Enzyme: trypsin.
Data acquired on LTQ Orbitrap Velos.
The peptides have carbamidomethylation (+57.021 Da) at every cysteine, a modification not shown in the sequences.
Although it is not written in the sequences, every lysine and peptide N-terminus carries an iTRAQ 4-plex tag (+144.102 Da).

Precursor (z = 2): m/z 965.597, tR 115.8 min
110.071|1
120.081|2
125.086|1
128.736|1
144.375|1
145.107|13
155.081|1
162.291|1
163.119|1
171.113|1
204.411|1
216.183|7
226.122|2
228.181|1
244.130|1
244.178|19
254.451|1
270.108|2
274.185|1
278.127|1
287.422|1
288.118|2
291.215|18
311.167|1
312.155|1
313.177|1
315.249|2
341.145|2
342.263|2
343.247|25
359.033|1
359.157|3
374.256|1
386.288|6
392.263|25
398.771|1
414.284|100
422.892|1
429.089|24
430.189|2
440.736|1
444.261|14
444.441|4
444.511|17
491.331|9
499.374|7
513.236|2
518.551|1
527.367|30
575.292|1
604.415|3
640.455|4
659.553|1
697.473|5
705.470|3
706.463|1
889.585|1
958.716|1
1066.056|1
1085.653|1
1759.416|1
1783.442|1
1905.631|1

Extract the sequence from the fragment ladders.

The precursor at m/z 965.597 with charge 2+ has a neutral mass of 1929.179 Da.

y series read C-terminus first; origin at water plus a proton (19.018):
y1 291.215: +272.197 = K(+144.10)
y2 392.263: +101.048 = T
y3 491.331: +99.068 = V
y4 604.415: +113.084 = L/I
y5 705.470: +101.055 = T
Between the last y ion and the whole peptide (MH+): 1224.72 = residues not identified by this step

The b ladder begins at 1.007 (a proton) and is read from the N-terminus:
b1 244.178: +243.171 = V with the terminal +144.10
b2 343.247: +99.069 = V
b3 414.284: +71.037 = A
b4 527.367: +113.083 = L/I
b5 640.455: +113.088 = L/I
b6 697.473: +57.018 = G

Given the precursor mass, the b ion at 697.473 and the y ion at 705.470 break bonds that are 528.25 apart: residues not identified by this step

From these steps alone: VVALLG[gap 528.25]TLVTK. I and L are not distinguished.

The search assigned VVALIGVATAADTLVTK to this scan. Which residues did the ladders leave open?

VATAAD accounts for the 528.25 gap (calc. 528.254).
Calculated mass 1929.175 Da; observed 1929.179 Da.

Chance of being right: 99%
Annotated peaks: 414.284 is b(3), 527.367 is b(4), 392.263 is y(2), 343.247 is b(2), 244.178 is b(1), 291.215 is y(1), 491.331 is y(3), 216.183 is a(1), 499.374 is a(4), 386.288 is a(3), 697.473 is b(6), 640.455 is b(5), 705.470 is y(5), 604.415 is y(4), 359.157 is TAAD internal, 315.249 is a(2), 288.118 is ADT internal, 270.108 is ADT-H2O internal, 244.130 is ATA internal, 374.256 is y(2)-H2O, 171.113 is VA internal